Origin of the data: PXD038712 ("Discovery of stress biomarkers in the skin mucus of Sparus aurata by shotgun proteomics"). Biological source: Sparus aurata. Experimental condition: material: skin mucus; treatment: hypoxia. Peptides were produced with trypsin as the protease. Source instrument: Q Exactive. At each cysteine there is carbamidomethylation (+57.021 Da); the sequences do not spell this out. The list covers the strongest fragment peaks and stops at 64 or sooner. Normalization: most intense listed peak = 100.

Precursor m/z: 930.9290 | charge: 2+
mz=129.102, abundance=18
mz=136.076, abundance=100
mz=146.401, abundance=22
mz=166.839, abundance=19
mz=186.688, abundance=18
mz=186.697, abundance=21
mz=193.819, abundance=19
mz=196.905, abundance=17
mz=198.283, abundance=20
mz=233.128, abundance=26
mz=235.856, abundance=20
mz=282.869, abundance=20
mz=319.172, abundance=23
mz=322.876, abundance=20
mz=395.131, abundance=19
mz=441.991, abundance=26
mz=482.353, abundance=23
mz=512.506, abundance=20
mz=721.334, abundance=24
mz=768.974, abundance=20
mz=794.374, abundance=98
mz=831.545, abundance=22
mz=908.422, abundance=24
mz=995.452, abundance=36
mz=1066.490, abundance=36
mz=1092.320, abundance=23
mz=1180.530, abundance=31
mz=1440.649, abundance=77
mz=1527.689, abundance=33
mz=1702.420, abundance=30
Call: GLYSPYNASNPGSAYGSR
Assignment confidence: 90%
Chemical formula: C81H117N23O28; Calculated monoisotopic mass: 1859.8438 Da; Bond coverage: 8 of 17; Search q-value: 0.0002; From protein: Plectin b (LOC115567390, A0A671WSJ2); Location: 4515-4532; Measured neutral mass: 1859.843 Da
Explained peaks: Y immonium 136.076; y3 319.172; y8 794.374; y9 908.422; y10 995.452; y11 1066.490; y12 1180.530; y14 1440.649; y15 1527.689